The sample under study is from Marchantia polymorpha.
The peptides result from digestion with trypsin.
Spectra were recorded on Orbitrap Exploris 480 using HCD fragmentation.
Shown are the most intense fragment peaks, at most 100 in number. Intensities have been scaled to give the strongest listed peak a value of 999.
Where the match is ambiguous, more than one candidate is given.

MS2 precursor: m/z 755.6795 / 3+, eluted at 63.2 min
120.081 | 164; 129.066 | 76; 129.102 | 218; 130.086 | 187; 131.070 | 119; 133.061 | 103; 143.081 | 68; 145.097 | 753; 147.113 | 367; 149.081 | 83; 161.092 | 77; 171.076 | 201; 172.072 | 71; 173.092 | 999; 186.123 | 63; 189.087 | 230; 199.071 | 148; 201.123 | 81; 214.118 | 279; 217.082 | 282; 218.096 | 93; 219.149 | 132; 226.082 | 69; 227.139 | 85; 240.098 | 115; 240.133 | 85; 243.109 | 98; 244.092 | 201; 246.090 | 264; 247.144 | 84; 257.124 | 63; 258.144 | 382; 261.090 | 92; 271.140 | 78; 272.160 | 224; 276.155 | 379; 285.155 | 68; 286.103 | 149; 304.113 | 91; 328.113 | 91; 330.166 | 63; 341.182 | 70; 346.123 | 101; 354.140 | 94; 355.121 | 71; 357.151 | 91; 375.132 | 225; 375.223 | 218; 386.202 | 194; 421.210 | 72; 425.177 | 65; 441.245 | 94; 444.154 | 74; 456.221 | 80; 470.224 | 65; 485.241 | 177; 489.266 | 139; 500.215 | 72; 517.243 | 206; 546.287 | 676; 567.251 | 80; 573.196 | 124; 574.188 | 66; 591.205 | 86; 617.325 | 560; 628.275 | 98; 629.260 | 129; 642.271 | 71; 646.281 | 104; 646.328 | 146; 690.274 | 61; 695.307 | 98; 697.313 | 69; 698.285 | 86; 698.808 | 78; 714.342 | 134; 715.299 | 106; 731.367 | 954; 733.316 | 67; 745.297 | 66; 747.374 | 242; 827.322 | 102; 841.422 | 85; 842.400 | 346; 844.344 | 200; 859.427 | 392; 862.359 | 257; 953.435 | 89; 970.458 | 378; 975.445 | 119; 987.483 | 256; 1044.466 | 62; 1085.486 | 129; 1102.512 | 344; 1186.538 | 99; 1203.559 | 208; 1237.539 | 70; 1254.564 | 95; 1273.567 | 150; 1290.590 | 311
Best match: TAVNMESEISTDQQNAGNVEK - 0.99
Calculated mass: 2264.0227 Da; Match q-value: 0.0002; From protein: COP1-interacting protein 7 (AXG93_3544s1010, A0A176VPS5); Position in protein: 1073-1093; Species: Marchantia polymorpha
Annotation:
mz,ion
129.07,internal AG
129.10,y1-H2O+
130.09,y1-NH3+
145.10,a2+
147.11,y1+
161.09,internal ST-CO
171.08,internal ST-H2O
172.07,internal GN
173.09,b2+
186.12,internal VN-CO
189.09,internal ST
199.07,internal ES-H2O
201.12,internal IS
214.12,internal VN
217.08,internal ES
218.10,internal NM-CO
243.11,internal QN
244.09,internal DQ
246.09,internal NM
257.12,internal QQ
258.14,y2-H2O+
261.09,internal ME
271.14,internal GNV
272.16,b3+
276.16,y2+
285.16,internal AVN
286.10,internal STD-H2O
304.11,internal STD
328.11,internal ESE-H2O
330.17,internal SEI
346.12,internal ESE
357.15,internal NAGN
375.13,internal NME
375.22,y3+
386.20,b4+
421.21,y8-H2O++
485.24,y9-H2O++
489.27,y4+
500.22,b5-NH3+
517.24,b5+
546.29,y5+
617.33,y6+
628.28,b6-H2O+
629.26,b6-NH3+
646.28,b6+
714.34,y7-NH3+
731.37,y7+
733.32,b7+
841.42,y8-H2O+
842.40,y8-NH3+
844.34,b8-H2O+
859.43,y8+
862.36,b8+
970.46,y9-NH3+
975.45,b9+
987.48,y9+
1044.47,b10-H2O+
1085.49,y10-NH3+
1102.51,y10+
1186.54,y11-NH3+
1203.56,y11+
1273.57,y12-NH3+
1290.59,y12+